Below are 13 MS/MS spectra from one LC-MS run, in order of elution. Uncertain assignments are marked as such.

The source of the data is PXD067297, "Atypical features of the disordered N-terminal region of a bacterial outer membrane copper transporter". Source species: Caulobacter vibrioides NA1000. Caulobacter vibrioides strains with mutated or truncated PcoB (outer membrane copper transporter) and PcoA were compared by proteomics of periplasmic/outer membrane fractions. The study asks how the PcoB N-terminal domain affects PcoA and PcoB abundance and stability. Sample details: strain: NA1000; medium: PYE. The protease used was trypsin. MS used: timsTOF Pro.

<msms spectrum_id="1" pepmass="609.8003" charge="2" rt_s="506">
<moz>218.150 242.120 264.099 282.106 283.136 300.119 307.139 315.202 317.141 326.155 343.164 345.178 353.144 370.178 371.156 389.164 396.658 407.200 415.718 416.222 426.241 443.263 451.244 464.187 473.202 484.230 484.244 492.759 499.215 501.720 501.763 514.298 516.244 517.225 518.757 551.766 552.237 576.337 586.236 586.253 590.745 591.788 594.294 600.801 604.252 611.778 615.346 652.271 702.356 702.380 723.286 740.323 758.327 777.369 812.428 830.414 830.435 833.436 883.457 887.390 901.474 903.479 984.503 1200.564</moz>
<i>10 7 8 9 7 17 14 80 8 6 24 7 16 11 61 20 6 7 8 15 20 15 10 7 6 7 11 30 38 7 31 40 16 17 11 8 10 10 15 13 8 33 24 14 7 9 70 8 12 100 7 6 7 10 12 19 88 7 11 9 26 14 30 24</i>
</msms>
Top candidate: not identified

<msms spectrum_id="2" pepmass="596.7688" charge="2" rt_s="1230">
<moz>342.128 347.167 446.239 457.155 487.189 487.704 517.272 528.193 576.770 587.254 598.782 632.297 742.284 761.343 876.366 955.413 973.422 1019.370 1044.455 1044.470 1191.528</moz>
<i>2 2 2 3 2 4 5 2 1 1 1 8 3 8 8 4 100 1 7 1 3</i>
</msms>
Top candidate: FAPDEDAVDGR at M+1 - 0.90
Fragment annotation:
973.422 y9
632.297 y6
761.343 y7
876.366 y8
1044.455 y10
517.272 y5
955.413 y9-H2O
457.155 int. PDED
1191.528 p
446.239 y4
347.167 y3
528.193 int. PDEDA
342.128 int. PDE
587.254 p-H2O++

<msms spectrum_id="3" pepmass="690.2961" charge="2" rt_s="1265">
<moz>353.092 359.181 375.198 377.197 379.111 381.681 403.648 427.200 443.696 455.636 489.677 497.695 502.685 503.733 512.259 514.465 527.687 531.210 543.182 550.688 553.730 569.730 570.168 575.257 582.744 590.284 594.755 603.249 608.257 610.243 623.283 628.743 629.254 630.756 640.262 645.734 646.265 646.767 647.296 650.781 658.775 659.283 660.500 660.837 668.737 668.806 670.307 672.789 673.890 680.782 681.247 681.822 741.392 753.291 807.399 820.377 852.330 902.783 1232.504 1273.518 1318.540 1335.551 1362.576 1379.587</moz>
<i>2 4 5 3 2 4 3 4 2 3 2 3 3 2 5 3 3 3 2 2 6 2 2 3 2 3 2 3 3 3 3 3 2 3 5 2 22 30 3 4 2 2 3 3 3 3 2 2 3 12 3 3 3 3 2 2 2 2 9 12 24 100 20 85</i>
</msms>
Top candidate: no confident match

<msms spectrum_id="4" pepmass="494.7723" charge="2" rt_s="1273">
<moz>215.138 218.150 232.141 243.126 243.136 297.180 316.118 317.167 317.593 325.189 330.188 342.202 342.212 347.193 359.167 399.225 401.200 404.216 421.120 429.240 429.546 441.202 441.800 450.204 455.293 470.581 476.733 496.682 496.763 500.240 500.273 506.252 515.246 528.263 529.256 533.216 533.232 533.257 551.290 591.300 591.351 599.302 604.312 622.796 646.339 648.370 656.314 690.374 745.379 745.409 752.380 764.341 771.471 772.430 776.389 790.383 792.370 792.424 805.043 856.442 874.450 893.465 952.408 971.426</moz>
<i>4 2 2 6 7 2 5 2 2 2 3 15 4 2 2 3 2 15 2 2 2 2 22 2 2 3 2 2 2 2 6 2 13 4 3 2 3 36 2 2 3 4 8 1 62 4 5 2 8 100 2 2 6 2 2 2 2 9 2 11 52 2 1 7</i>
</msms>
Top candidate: unidentified
Several fragments fit a peptide of similar m/z: IEVIEGEAK, 2+, precursor 494.27. Ions: y2 218.150, b2 243.136, b3 342.202, y3 347.193, y4 404.216, y5 533.257, y6 646.339, y7 745.409, y8 874.450

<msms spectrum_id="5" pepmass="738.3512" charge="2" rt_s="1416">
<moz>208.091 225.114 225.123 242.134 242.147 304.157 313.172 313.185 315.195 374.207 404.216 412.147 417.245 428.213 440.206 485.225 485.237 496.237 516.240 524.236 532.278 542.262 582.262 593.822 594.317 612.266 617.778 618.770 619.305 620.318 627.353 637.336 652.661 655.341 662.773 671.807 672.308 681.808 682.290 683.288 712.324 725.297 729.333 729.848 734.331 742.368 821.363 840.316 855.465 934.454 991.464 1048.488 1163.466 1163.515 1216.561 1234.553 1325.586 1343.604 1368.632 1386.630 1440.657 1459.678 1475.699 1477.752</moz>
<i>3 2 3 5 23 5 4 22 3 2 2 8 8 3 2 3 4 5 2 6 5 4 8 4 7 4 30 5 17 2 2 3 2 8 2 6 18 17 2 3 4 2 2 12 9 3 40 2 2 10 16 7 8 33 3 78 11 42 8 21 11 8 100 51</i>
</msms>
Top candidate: no reliable match
Several fragments fit a peptide of similar m/z: IQANGGLSDSDIER, 2+, precursor 737.86. Ions: b3 313.185, y3 417.245, y5 619.305, y6 734.331, y7 821.363, y8 934.454, y9 991.464, y10 1048.488

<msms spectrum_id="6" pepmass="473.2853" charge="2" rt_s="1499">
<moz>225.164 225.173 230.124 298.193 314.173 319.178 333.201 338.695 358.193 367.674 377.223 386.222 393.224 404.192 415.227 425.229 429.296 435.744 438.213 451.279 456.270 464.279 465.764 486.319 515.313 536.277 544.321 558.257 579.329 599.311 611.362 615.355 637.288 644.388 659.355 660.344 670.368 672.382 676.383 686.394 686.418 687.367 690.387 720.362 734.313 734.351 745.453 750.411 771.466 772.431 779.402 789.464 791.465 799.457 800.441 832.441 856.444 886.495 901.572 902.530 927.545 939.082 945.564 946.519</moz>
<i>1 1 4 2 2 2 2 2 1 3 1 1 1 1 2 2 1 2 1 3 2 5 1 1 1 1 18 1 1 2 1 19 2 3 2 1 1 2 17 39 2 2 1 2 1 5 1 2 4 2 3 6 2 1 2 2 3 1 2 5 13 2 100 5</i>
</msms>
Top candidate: RLPFGTVR - 0.80
Fragment annotation:
945.564 p
676.383 y6
789.464 y7
464.279 p-H2O++
771.466 b7
338.695 y6++
672.382 b6
415.227 y4-NH3
659.355 y6-NH3
772.431 y7-NH3
377.223 b7-H2O++
386.222 b7++
579.329 y5

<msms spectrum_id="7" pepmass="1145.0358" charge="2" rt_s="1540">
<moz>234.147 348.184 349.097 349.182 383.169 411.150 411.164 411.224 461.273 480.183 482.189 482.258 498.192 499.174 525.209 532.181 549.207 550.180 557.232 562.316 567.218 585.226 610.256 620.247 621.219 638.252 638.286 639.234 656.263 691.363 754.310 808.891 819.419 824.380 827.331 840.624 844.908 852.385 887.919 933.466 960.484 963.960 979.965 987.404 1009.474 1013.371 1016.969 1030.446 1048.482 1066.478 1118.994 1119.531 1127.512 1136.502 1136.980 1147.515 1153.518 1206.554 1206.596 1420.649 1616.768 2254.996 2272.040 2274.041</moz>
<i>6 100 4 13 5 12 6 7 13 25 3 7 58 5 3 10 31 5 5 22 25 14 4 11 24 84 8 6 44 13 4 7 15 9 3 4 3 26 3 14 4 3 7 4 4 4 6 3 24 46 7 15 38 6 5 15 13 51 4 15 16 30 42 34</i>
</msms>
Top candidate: unassigned

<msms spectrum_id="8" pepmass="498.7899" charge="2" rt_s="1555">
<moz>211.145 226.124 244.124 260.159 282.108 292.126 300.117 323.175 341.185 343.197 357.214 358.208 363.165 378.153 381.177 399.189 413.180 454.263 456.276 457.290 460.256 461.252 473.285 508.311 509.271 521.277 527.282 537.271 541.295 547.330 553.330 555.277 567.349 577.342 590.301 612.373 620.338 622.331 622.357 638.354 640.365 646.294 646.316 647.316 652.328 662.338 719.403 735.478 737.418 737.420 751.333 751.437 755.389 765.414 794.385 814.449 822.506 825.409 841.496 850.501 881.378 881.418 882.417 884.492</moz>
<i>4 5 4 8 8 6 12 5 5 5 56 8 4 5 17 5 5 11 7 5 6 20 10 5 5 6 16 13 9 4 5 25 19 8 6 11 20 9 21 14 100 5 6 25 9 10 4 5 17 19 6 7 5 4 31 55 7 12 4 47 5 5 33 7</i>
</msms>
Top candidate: unknown

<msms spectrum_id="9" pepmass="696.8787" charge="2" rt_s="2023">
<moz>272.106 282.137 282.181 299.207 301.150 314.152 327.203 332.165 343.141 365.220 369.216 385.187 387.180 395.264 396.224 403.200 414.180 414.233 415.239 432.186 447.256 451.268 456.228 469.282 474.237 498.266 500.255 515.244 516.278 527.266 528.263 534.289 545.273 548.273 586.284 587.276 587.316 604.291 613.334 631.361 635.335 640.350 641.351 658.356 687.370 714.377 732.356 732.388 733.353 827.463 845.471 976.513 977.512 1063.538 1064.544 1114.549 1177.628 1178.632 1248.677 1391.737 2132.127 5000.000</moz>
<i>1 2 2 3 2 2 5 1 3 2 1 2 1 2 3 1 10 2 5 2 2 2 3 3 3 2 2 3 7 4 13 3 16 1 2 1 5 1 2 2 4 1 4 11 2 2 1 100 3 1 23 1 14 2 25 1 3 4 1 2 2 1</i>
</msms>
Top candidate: none found
Several fragments fit a peptide of similar m/z: AAALSMIPTSTGAAK, 2+, precursor 695.37. Ions: b4 327.203, b5 414.233, y5 447.256, y6 534.289, b6 545.273, y7 635.335, b7 658.356, y8 732.388, y9 845.471, y10 976.513, y11 1063.538

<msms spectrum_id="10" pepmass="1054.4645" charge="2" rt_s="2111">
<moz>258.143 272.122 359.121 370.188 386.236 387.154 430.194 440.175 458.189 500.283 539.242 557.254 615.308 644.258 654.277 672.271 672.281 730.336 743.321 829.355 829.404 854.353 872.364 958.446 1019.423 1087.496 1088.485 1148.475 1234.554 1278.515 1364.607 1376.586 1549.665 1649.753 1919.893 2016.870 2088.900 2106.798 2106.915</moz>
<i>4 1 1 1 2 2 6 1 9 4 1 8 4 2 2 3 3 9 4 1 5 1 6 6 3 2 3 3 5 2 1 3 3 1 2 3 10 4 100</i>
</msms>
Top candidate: not identified
Several fragments fit a peptide of similar m/z: ADDGVVDAEFEEVDDNKPAA, 2+, precursor 1053.46. Ions: y3 258.143, b4 359.121, b5 458.189, y5 500.283, b6 557.254, y6 615.308, b7 672.281, y7 730.336, b8 743.321, y8 829.404, b9 872.364, y9 958.446, y10 1087.496, b11 1148.475, y11 1234.554, b13 1376.586, y14 1549.665, b19 2016.870

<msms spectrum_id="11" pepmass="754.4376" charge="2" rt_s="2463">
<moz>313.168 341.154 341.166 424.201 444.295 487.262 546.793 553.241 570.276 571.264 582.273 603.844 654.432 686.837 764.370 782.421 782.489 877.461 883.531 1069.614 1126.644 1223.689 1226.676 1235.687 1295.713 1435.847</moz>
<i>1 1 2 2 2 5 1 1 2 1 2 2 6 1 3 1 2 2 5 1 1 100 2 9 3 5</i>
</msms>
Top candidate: unassigned

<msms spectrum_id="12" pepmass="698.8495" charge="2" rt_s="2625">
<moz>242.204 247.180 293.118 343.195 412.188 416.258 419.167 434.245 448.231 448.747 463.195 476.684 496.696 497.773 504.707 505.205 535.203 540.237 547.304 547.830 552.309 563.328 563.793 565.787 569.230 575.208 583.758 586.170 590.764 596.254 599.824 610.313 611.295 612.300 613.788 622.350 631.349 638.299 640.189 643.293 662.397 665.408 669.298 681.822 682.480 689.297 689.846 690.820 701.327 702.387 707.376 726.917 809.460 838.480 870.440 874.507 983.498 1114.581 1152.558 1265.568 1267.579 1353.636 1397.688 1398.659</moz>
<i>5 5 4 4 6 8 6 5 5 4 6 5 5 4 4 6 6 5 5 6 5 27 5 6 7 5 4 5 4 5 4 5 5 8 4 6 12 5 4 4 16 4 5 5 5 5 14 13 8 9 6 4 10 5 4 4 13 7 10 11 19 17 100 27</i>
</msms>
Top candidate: no reliable match

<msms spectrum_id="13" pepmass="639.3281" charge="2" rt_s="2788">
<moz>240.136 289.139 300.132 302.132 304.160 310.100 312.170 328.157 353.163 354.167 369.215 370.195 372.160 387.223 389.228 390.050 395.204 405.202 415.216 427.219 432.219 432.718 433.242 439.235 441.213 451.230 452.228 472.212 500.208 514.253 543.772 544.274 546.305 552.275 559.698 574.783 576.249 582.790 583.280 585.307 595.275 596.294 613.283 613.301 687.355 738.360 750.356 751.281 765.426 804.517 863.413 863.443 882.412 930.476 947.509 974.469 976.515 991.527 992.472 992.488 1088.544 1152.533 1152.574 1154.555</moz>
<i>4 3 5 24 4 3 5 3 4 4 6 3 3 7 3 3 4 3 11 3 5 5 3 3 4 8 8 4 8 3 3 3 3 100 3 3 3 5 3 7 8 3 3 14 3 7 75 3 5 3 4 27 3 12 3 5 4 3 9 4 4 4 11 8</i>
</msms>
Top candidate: unassigned